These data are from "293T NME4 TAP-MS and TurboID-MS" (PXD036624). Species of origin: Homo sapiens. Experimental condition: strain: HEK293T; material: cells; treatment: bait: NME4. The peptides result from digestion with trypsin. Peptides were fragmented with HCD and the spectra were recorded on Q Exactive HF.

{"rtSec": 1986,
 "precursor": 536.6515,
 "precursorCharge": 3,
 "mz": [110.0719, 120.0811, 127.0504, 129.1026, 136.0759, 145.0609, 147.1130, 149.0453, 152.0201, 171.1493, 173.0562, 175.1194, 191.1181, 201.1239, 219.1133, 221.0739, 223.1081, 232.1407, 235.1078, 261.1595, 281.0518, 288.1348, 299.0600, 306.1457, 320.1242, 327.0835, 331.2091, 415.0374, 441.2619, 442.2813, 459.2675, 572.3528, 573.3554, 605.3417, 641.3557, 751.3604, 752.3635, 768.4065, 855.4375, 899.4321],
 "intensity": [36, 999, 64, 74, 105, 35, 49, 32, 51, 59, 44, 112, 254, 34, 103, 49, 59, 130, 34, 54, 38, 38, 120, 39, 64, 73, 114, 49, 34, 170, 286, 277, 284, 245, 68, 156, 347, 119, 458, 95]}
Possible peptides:
  VVKPPGQDLVVESLK (0.60)
Fragment matches: y1+ 147.1130, y12++ 641.3557, y1-H2O+ 129.1026, a2+ 171.1493
Likely interfering peptide: AFSYYGPLR (2+, m/z 537.28): y1+ 175.1194, b2+ 219.1133, b3+ 306.1457, y5+ 605.3417, y6+ 768.4065, y7+ 855.4375, b8+ 899.4321